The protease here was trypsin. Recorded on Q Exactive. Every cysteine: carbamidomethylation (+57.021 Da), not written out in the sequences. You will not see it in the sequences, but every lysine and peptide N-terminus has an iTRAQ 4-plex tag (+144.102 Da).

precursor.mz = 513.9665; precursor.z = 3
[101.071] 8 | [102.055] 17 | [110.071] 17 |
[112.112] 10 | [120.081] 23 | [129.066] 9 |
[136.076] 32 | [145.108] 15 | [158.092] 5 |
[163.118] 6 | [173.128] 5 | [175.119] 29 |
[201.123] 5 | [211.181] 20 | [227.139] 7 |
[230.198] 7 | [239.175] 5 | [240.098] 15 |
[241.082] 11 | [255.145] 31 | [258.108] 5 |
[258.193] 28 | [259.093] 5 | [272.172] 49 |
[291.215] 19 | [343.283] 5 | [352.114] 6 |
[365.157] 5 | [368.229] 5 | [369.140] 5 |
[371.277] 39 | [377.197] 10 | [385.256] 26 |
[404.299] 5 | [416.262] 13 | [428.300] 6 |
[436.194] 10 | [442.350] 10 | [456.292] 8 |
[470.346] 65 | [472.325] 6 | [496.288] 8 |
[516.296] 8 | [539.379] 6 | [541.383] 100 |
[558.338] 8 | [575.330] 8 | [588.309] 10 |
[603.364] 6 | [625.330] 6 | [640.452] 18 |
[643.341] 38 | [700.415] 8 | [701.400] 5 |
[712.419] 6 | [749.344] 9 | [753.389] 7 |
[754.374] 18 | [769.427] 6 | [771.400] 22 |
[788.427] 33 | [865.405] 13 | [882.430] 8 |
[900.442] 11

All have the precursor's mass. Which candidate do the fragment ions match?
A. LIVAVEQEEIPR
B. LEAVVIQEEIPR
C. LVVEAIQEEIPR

Pick A, LIVAVEQEEIPR. The b and y ions that match come to 11 for A, 6 for B and 6 for C.

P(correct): 99%
Assignments:
  175.119 y(1)+
  272.172 y(2)+
  385.256 y(3)+
  643.341 y(5)+
  771.400 y(6)+
  900.442 y(7)+
  258.193 b(1)+
  371.277 b(2)+
  470.346 b(3)+
  541.383 b(4)+
  640.452 b(5)+
  158.092 y(1)-NH3+
  255.145 y(2)-NH3+
  368.229 y(3)-NH3+
  496.288 y(4)-H2O+
  625.330 y(5)-H2O+
  753.389 y(6)-H2O+
  754.374 y(6)-NH3+
  377.197 y(6)-H2O++
  882.430 y(7)-H2O+
  230.198 a(1)+
  343.283 a(2)+
  442.350 a(3)+
  240.098 internal EQ-H2O
  241.082 internal EE-H2O
  258.108 internal EQ
  259.093 internal EE
  101.071 immonium Q
  102.055 immonium E
  145.108 cleaved tag